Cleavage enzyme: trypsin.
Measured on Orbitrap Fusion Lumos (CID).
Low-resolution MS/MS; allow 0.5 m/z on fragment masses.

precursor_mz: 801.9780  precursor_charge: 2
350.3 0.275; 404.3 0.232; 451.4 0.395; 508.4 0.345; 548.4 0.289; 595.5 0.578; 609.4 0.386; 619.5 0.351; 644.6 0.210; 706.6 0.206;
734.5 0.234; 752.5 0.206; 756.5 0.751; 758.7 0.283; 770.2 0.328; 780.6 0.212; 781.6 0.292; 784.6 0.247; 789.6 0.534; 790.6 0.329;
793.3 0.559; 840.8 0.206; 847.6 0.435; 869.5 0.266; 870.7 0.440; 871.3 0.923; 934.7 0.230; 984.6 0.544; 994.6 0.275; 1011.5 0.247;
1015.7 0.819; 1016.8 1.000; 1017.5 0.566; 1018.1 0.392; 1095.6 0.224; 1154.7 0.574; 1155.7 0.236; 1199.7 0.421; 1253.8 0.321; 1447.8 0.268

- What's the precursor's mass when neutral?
  Taking the proton mass 1.00728 off the m/z and then multiplying by 2 gives 1601.941 Da.

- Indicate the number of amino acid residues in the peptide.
  It has 12 residues.

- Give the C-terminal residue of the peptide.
  Lysine, written K.

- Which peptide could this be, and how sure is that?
  VHLVGIDIFTGK[TMTpro], probability 99%

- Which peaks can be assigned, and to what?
  y1 at 451.4 | y2 at 508.4 | y3 at 609.4 | y4 at 756.5 | y5 at 869.5 | y6 at 984.6 | y8 at 1154.7 | y9 at 1253.8 | y11++ at 752.5 | b3 at 350.3 | b6 at 619.5 | b7 at 734.5 | b8 at 847.6 | b9 at 994.6 | b10 at 1095.6 | b10++ at 548.4 | a7 at 706.6 | precursor-H2O++ at 793.3 | y8 isotope at 1155.7

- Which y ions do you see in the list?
  y1, y2, y3, y4, y5, y6, y8, y9 and y11.

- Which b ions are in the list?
  b3, b6, b7, b8, b9 and b10.